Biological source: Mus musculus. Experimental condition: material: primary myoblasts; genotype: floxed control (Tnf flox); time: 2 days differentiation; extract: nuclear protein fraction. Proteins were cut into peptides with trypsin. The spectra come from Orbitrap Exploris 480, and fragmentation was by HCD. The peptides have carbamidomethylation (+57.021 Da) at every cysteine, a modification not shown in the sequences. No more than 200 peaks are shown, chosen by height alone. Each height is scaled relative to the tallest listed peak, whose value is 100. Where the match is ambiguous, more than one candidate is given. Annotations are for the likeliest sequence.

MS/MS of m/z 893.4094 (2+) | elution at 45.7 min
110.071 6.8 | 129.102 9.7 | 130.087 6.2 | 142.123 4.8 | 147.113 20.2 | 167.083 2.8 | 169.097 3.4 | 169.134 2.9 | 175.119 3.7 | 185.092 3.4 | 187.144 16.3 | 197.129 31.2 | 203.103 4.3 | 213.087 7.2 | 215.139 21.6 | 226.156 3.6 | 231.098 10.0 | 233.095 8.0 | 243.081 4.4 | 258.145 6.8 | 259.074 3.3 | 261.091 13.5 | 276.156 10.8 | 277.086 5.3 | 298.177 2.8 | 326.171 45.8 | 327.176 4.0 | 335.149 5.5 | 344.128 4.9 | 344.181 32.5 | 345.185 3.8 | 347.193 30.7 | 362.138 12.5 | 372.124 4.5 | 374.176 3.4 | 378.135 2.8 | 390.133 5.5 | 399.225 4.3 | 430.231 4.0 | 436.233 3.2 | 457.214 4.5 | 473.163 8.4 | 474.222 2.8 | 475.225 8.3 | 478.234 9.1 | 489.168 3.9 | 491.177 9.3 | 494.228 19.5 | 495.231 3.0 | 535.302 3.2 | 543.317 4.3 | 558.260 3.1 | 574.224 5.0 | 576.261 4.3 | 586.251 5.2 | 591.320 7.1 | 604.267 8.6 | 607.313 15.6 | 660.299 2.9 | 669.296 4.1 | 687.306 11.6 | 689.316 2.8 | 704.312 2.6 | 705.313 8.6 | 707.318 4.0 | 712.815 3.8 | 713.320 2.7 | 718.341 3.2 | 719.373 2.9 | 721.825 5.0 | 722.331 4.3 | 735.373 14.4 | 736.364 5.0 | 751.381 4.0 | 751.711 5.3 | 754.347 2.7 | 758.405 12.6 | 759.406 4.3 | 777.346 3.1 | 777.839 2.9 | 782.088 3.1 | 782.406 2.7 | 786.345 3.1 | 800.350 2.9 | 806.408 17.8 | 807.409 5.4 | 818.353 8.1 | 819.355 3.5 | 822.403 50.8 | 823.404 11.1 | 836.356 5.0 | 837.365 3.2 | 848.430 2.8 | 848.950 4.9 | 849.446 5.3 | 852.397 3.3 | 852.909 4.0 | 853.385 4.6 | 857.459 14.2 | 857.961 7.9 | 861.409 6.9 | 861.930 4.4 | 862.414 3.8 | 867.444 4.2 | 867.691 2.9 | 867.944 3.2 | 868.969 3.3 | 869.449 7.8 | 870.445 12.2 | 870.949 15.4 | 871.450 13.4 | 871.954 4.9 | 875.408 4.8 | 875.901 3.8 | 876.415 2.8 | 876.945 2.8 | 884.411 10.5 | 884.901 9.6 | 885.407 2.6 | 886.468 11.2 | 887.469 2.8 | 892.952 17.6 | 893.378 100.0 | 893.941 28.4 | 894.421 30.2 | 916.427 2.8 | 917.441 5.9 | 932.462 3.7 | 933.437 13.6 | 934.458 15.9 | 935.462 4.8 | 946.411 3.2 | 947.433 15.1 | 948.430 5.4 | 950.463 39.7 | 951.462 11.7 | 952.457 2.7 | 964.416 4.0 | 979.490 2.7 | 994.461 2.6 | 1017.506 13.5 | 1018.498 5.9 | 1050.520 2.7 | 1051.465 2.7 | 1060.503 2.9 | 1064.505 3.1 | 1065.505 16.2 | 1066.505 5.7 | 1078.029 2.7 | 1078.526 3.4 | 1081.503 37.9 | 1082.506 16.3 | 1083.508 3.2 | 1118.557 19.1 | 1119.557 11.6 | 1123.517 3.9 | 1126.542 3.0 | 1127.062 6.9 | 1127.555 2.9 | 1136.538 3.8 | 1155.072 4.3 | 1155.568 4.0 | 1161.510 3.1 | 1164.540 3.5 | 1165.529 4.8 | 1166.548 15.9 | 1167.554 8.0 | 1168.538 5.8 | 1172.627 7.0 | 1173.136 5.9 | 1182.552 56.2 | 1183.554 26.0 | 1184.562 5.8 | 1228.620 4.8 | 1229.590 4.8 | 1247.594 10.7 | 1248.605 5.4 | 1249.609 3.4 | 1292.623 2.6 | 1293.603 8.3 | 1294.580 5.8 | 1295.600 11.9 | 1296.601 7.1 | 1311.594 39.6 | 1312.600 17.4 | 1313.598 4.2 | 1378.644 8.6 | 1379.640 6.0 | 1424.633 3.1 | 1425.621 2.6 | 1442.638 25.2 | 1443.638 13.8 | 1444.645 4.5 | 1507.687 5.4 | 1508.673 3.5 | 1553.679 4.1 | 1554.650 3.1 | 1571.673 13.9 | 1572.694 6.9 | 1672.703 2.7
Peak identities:
147.113: y(1) +K
276.156: y(2) +E
347.193: y(3) +A
494.228: y(4) +M(ox)
607.313: y(5) +L
735.373: y(6) +Q
822.403: y(7) +S
950.463: y(8) +Q
1081.503: y(9) +M
1182.552: y(10) +T
1311.594: y(11) +E
1442.638: y(12) +M
721.825: y(12)(2+)
1571.673: y(13) +E
786.345: y(13)(2+)
215.139: b(2) +LT
344.181: b(3) +E
475.225: b(4) +M
604.267: b(5) +E
705.313: b(6) +T
836.356: b(7) +M
964.416: b(8) +Q
129.102: y(1)-18
130.087: y(1)-17
258.145: y(2)-18
430.231: y(4)-64
543.317: y(5)-64
718.341: y(6)-17
758.405: y(7)-64
886.468: y(8)-64
933.437: y(8)-17
1017.506: y(9)-64
1118.557: y(10)-64
1164.540: y(10)-18
1165.529: y(10)-17
1247.594: y(11)-64
1378.644: y(12)-64
1424.633: y(12)-18
712.815: y(12)-18(2+)
1507.687: y(13)-64
1553.679: y(13)-18
1554.650: y(13)-17
754.347: y(13)-64(2+)
197.129: b(2)-18
326.171: b(3)-18
457.214: b(4)-18
586.251: b(5)-18
687.306: b(6)-18
187.144: a(2)
861.409: precursor-64(2+)
884.411: precursor-18(2+)
884.901: precursor-17(2+)
203.103: internal TE-28
213.087: internal TE-18
231.098: internal TE
233.095: internal TM
243.081: internal EM-18
261.091: internal EM
344.128: internal TEM-18
362.138: internal TEM
372.124: internal EME-18
390.133: internal EME
327.176: b(3)-18+i
345.185: b(3)+i
495.231: y(4)+i
713.320: y(12)-18(2+)+i
722.331: y(12)(2+)+i
759.406: y(7)-64+i
823.404: y(7)+i
837.365: b(7)+i
885.407: precursor-17(2+)+i
887.469: y(8)-64+i
951.462: y(8)+i
1082.506: y(9)+i
1083.508: y(9)+2i
1119.557: y(10)-64+i
1183.554: y(10)+i
1184.562: y(10)+2i
1248.605: y(11)-64+i
1249.609: y(11)-64+2i
1312.600: y(11)+i
1313.598: y(11)+2i
1379.640: y(12)-64+i
1443.638: y(12)+i
1444.645: y(12)+2i
Ranking:
1. LTEMETMQSQLM(ox)AEK	99%
Modifications: oxidation on M12; Molecular formula: C72H124N18O28S3; Monoisotopic mass: 1784.7995 Da; Error: +2.7 ppm; Cleavages seen: 13 of 14; Protein: Myosin-9 (Myh9, Q8VDD5); Residues: 868-882; Species: Mus musculus; Measured neutral mass: 1784.804 Da; Residues the ladder does not order: L1-T2